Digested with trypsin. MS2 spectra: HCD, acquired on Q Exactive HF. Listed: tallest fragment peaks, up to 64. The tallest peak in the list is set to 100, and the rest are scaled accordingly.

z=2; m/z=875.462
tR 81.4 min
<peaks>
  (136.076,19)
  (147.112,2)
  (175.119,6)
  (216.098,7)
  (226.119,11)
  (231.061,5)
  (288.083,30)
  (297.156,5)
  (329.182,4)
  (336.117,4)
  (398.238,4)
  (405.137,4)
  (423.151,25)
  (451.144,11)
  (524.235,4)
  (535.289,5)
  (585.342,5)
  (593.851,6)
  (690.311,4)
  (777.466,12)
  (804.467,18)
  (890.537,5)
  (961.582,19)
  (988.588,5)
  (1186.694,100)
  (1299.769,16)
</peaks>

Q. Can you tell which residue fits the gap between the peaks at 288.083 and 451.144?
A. They sit 163.061 apart, and that matches tyrosine (Y) (residue mass 163.063).

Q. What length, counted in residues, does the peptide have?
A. Residues: 15.

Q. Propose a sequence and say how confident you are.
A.
  DDGYLPQALLNYLVR (0.99)

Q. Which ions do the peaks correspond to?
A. 136.076 [immonium Y], 175.119 [y1], 226.119 [int(PQ)], 231.061 [b2], 288.083 [b3], 297.156 [int(PQA)], 336.117 [int(DGY)], 423.151 [a4], 451.144 [b4], 585.342 [y10-NH3²⁺], 593.851 [y10²⁺], 777.466 [y6], 890.537 [y7], 961.582 [y8], 1186.694 [y10], 1299.769 [y11]